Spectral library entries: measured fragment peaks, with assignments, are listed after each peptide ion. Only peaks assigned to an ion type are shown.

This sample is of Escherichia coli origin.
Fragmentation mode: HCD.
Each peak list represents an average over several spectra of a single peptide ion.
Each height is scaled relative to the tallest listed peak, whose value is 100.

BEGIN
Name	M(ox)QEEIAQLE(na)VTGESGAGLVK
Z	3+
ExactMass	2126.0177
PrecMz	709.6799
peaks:
101.071=47 immonium Q;
102.055=59 immonium E;
129.102=62 y1-18;
130.086=49 y1-17;
147.113=100 y1;
212.105=21 b2-64;
246.181=27 y2;
276.101=33 b2;
405.144=17 b3;
416.290=29 y4;
631.379=32 y7;
817.445=38 y9;
918.495=54 y10;
919.487=18 y10 iso1;
1046.470=18 b9-64;
1110.475=24 b9;
1281.671=17 y13
END
Probability: 99%